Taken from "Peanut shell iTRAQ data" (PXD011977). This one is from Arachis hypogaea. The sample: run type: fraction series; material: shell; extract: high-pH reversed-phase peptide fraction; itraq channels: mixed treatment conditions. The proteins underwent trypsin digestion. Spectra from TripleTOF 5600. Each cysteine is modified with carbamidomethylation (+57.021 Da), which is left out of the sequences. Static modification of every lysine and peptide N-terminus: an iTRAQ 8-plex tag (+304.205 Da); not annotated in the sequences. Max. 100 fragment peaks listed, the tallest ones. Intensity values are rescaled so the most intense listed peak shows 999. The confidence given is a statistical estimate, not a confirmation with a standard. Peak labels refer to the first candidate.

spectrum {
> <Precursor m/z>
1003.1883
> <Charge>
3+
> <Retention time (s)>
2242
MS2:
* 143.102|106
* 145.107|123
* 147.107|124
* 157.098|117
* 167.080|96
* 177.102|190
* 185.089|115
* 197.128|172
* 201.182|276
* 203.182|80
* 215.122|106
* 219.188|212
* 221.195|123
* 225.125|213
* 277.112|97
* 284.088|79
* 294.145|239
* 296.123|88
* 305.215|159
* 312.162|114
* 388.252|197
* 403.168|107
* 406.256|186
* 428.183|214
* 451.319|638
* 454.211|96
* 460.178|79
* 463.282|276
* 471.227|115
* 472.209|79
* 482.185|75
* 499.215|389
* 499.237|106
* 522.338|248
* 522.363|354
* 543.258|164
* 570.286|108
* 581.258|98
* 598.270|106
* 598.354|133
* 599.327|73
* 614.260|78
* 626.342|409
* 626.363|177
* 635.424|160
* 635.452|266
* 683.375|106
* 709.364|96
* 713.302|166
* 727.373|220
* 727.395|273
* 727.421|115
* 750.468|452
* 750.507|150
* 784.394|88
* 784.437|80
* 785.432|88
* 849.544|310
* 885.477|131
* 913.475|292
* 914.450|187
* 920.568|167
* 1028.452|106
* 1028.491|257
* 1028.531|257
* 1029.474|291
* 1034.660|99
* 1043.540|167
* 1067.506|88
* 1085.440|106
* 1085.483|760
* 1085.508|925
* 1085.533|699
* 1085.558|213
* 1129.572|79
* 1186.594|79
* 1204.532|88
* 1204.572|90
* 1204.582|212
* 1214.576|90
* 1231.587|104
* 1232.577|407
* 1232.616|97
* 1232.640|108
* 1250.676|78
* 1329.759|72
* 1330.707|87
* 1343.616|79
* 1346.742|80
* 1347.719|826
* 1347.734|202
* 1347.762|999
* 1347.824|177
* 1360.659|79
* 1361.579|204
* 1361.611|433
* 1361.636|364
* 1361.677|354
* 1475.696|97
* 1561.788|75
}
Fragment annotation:
305.215 → tag ion
406.256 → b1
451.319 → y1
463.282 → b2
499.215 → internal PSENA
522.363 → y2
598.354 → a3
626.342 → b3
635.452 → y3
727.395 → b4
750.468 → y4
849.544 → y5
913.475 → b6
920.568 → y6
1028.491 → b7
1067.506 → b8-H2O
1085.508 → b8
1204.582 → a9
1214.576 → b9-H2O
1232.577 → b9
1250.676 → y9
1330.707 → y10-NH3
1343.616 → b10-H2O
1347.734 → y10
1361.611 → b10
Leading candidate: TGYTGEDGFEISVPSENAVDLAK (99%)
PTMs: only the fixed ones
Elemental formula: C118[13C]14H207N31[15N]2O46
Precursor error: +4.9 ppm
Matched intensity: 35%
Bonds covered: 17 of 22
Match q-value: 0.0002